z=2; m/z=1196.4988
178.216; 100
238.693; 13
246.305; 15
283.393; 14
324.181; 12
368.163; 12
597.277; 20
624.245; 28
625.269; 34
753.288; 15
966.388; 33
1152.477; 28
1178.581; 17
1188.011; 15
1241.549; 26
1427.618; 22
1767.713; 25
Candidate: TQSGNHPEDWPVYQEGC[+57.0215]MEK
ID confidence: very likely, 90%
PTMs: carbamidomethylation on C17 | Chemical formula: C101H146N28O36S2 | Theoretical neutral mass: 2390.9896 Da | Protein: CD82 antigen (CD82, P27701) | Location: 200-219 | Taxon: Homo sapiens | Observed mass: 2390.983 Da
Assigned peaks:
178.216; 100 <?>
238.693; 13 <?>
246.305; 15 <?>
283.393; 14 <?>
324.181; 12 <?>
368.163; 12 <?>
597.277; 20 <?>
624.245; 28 <y5>
625.269; 34 <b6>
753.288; 15 <y6>
966.388; 33 <b9>
1152.477; 28 <b10>
1178.581; 17 <?>
1188.011; 15 <?>
1241.549; 26 <?>
1427.618; 22 <?>
1767.713; 25 <y14>

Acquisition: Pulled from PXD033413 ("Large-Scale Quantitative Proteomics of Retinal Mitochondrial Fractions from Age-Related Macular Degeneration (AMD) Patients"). The biological source of the sample is Homo sapiens. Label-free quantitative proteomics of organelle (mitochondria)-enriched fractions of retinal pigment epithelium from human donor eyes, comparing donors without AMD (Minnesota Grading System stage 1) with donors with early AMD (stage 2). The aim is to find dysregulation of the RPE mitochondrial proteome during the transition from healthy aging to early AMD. Conditions of this sample: material: retinal pigment epithelium, organelle-enriched fraction; clinical group: no AMD (Minnesota Grading System stage 1). The enzyme used for digestion was trypsin. Instrument for these spectra: Orbitrap Fusion Lumos.